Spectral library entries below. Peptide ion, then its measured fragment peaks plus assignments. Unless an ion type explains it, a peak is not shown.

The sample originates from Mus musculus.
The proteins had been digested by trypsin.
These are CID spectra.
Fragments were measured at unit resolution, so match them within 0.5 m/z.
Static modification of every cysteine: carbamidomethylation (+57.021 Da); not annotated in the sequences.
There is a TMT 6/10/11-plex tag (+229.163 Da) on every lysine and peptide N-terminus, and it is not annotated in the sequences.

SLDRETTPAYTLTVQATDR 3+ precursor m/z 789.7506
1097.1 [89] b18^2
989.1 [34] b16^2
953.4 [21] b15^2
912.2 [89] y16^2
839.7 [26] b13^2
783.9 [89] precursor-H2O^3
769.4 [68] y14^2
733.0 [100] b11^2
689.2 [32] y6
682.3 [48] b10^2
590.1 [26] y5
545.2 [41] b3
516.9 [20] b7^2
Reliability: very strong

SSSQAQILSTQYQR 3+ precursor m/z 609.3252
1044.3 [7] b8
931.2 [12] b7
896.0 [4] y7 iso1
895.1 [18] y7
826.3 [31] b13^2
818.2 [15] b6
783.3 [4] y6 iso1
782.2 [35] y6
762.4 [34] b12^2
695.1 [13] y5
680.8 [11] b11^2
603.2 [29] precursor-H2O^3
594.0 [12] y4
566.1 [33] b9^2
557.3 [10] b9-H2O^2
522.7 [85] b8^2
466.1 [100] b7^2 or y3
448.3 [5] y7^2
409.7 [14] b6^2
303.1 [6] y2
175.0 [5] y1
Reliability: very strong

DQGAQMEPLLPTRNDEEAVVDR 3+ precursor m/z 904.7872
1383.5 [5] y12-NH3
1270.1 [92] b21^2
1212.5 [6] b20^2
1184.6 [10] y21^2
1175.9 [10] y21-NH3^2 or y21-H2O^2
1162.8 [13] b19^2
1113.4 [8] b18^2
1077.8 [23] b17^2
1012.9 [12] b16^2
990.4 [12] b7 iso1
989.4 [45] b7
948.9 [34] b15^2
899.1 [26] precursor-H2O^3
862.7 [100] y15^2
860.1 [9] b6
818.2 [9] y7 iso1
817.3 [17] y7
729.2 [9] b5
688.1 [8] y6
559.3 [7] y5
345.3 [8] b1
Reliability: very strong

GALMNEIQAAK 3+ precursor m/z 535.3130
959.3 [6] b7 iso1
958.3 [8] b7
846.2 [3] b6 iso1
845.2 [12] b6
646.2 [16] y4
614.8 [56] b10^2
579.3 [100] b9^2
543.8 [11] b8^2
519.2 [6] y3 iso1
518.2 [30] y3
479.8 [60] b7^2
448.2 [6] y2 iso1
447.2 [44] y2
423.2 [12] b6^2
377.1 [5] y1 iso1
376.2 [30] y1
323.7 [16] y4^2
Reliability: very strong